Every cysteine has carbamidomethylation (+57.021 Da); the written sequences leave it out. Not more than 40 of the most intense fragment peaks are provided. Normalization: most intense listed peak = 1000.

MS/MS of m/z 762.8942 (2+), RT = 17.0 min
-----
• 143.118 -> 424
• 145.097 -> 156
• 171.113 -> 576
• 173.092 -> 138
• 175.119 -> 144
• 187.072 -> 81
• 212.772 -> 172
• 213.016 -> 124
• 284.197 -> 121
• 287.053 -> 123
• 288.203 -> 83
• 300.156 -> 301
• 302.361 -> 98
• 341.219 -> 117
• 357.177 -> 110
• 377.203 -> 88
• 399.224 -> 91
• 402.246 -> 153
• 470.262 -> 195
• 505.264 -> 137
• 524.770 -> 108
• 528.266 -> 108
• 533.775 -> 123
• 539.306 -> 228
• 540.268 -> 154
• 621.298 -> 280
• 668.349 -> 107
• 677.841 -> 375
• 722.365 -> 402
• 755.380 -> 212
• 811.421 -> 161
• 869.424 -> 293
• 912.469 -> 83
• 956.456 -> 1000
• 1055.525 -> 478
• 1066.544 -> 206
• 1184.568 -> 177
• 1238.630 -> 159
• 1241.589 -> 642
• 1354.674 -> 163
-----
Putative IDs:
* AVIGEVSNSEHNLR (99%)
Precursor error: +3.0 ppm | Matched intensity: 71% | Cleavages seen: 12 of 13 | From protein: Large ribosomal subunit protein uL2 (rplB, Q5ZYP0) | Location: 190-203 | Protein's organism: Legionella pneumophila | Neutral mass: 1523.774 Da
Marked peaks:
-----
• 143.118 -> 424 a2
• 145.097 -> 156 ?
• 171.113 -> 576 b2
• 173.092 -> 138 ?
• 175.119 -> 144 y1
• 187.072 -> 81 internal GE
• 212.772 -> 172 ?
• 213.016 -> 124 ?
• 284.197 -> 121 b3
• 287.053 -> 123 ?
• 288.203 -> 83 y2
• 300.156 -> 301 internal IGE
• 302.361 -> 98 ?
• 341.219 -> 117 b4
• 357.177 -> 110 ?
• 377.203 -> 88 ?
• 399.224 -> 91 internal VIGE
• 402.246 -> 153 y3
• 470.262 -> 195 b5
• 505.264 -> 137 ?
• 524.770 -> 108 ?
• 528.266 -> 108 y9^2
• 533.775 -> 123 ?
• 539.306 -> 228 y4
• 540.268 -> 154 ?
• 621.298 -> 280 y11^2
• 668.349 -> 107 y5
• 677.841 -> 375 y12^2
• 722.365 -> 402 ?
• 755.380 -> 212 y6
• 811.421 -> 161 ?
• 869.424 -> 293 y7
• 912.469 -> 83 ?
• 956.456 -> 1000 y8
• 1055.525 -> 478 y9
• 1066.544 -> 206 ?
• 1184.568 -> 177 y10
• 1238.630 -> 159 ?
• 1241.589 -> 642 y11
• 1354.674 -> 163 y12
-----

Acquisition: Sample source (organism): Legionella pneumophila. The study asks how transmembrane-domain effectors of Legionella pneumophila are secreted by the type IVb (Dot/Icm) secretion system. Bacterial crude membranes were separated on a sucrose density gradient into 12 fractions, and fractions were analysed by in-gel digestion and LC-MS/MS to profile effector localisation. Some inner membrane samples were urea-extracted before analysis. Digestion: trypsin. Spectra were acquired by HCD fragmentation; the instrument was Q Exactive.